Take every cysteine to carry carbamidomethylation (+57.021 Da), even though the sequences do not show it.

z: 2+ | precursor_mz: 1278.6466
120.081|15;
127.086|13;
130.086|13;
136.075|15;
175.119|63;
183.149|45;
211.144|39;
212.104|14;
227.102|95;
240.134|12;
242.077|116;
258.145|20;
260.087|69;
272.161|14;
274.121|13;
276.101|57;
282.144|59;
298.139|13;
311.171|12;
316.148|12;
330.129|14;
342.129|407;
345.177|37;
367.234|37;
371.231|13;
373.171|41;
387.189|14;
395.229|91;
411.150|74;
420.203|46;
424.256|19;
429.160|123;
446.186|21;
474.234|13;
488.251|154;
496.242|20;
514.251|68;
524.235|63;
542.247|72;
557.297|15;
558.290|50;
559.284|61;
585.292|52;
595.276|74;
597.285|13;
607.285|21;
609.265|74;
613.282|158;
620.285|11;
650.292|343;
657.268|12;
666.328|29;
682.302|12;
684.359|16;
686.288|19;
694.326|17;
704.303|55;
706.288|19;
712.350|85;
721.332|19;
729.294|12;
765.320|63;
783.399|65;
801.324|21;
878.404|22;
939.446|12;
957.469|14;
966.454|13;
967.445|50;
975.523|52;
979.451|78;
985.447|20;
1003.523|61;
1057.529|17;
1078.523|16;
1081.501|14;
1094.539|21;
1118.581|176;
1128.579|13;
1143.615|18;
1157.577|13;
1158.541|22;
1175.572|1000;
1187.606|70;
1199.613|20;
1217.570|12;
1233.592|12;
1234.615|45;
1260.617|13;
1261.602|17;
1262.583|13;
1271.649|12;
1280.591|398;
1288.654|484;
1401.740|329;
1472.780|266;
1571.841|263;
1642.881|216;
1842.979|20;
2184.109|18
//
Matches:
#1 DSGLPEDSLAVAILPVTLDTEMNR (99%)
Modified residues: none; Monoisotopic mass: 2555.2789 Da; Mass error: -0.1 ppm; Matched intensity: 64%; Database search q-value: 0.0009; Observed mass: 2555.279 Da; Order not shown by the fragments: D1-G3, P5-S8, T20-E21, M22-N23
What each peak is:
ion	m/z
y10	1175.572
y11	1288.654
internal-PED	342.129
y5	650.292
y12	1401.740
y13	1472.780
y14	1571.841
y15	1642.881
internal-PEDSLA	613.282
internal-PEDS	429.160
b3-H2O	242.077
internal-PE	227.102
y8	979.451
internal-PEDSL	542.247
b3	260.087
y1	175.119
y6	765.320
b10-H2O	967.445
y3	420.203
internal-LP-CO	183.149
b4	373.171
internal-LP	211.144
a4	345.177
y7	878.404
y10-NH3	1158.541
b8	801.324
internal-SGL	258.145
b10	985.447
y20	2184.109
y9	1078.523
internal-DSLA	387.189
internal-SLA	272.161
internal-DSL-H2O	298.139
internal-SLAV	371.231
internal-DSL	316.148
internal-SGL-H2O	240.134

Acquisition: Species listed for the study: Spodoptera frugiperda and Trichoplusia ni. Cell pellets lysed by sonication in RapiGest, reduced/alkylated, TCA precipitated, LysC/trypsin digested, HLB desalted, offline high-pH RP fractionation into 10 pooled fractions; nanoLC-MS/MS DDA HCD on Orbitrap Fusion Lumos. The sample: strain: Sf21; material: cells; extract: tryptic peptides, high pH reversed-phase prefractionated; method: MaxQuant Andromeda peak list, HCD FTMS. The proteins were cleaved with trypsin. Note that fragments of known charge are reported as if singly charged.